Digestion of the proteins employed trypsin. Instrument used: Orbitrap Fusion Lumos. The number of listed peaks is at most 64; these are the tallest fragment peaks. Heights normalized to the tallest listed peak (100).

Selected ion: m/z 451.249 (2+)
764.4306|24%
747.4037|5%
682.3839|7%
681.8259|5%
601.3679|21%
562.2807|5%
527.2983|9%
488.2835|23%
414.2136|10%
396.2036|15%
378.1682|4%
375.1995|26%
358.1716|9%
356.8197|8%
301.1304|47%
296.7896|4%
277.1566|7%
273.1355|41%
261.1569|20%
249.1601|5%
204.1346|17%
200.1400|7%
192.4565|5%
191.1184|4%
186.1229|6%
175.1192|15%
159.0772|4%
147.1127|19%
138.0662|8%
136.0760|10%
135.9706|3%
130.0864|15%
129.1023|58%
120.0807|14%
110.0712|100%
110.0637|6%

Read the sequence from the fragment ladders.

The 2+ precursor at m/z 451.249 corresponds to a neutral mass of 900.483 Da.

y ions read from the C-terminal end; the starting point is water plus a proton (19.018):
y1 147.1127: +128.0949 = K
y2 204.1346: +57.0219 = G
y3 261.1569: +57.0223 = G
y4 375.1995: +114.0426 = N
y5 488.2835: +113.0840 = L/I
y6 601.3679: +113.0844 = L/I
y7 764.4306: +163.0627 = Y
From the last y ion to the intact peptide (MH+): 137.06 = H

Series: b; read from: N-terminus; start: a proton (1.007):
b2 301.1304: +300.1231 = maybe H + Y, or N + W; order not shown
b3 414.2136: +113.0832 = L/I
b4 527.2983: +113.0847 = L/I

The sequence assigned to this spectrum is HYLLNGGK, and its computed mass is 900.482 Da. The steps do not tell L from I, so the letters chosen there are not shown by the ladders.

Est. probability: 0.99
Ions assigned: 110.0712 imm(H); 129.1023 y1-H2O; 301.1304 b2; 273.1355 a2; 375.1995 y4; 764.4306 y7; 488.2835 y5; 601.3679 y6; 261.1569 y3; 147.1127 y1; 204.1346 y2; 396.2036 b3-H2O; 130.0864 y1-NH3; 136.0760 imm(Y); 414.2136 b3; 358.1716 y4-NH3; 527.2983 b4; 277.1566 int. YL; 186.1229 y2-H2O; 747.4037 y7-NH3; 249.1601 int. YL-CO